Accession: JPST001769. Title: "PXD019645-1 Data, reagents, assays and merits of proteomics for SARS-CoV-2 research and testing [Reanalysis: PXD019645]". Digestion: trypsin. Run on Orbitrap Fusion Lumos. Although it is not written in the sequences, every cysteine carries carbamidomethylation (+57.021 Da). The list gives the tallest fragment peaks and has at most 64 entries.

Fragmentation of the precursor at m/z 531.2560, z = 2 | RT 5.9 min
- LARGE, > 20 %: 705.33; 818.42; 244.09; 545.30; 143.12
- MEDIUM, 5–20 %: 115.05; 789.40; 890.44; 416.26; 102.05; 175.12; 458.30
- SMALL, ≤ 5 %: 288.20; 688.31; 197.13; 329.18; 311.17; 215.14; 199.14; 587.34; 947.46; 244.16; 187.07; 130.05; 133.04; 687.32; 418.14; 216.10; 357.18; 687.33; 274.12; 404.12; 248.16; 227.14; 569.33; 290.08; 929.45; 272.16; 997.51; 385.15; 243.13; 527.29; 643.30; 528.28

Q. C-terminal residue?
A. Arginine, written R.

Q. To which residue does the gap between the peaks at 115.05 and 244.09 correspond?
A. The residue matching the gap of 129.04 is glutamate (E), residue mass 129.04.

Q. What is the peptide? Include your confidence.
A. GGEICEQLR
Confidence: 0.99

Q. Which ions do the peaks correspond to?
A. 175.12 y1 | 288.20 y2 | 416.26 y3 | 545.30 y4 | 705.33 y5 | 818.42 y6 | 947.46 y7 | 115.05 b2 | 244.09 b3 | 357.18 b4 | 527.29 y4-18 | 528.28 y4-17 | 687.33 y5-18 | 688.31 y5-17 | 929.45 y7-18 | 216.10 a3 | 329.18 a4 | 187.07 GE internal | 215.14 EI-28 internal | 243.13 EI internal | 274.12 IC internal | 290.08 CE internal | 418.14 CEQ internal | 102.05 Imm-E | 133.04 Imm-C(cam)

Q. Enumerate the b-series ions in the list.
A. b2, b3 and b4.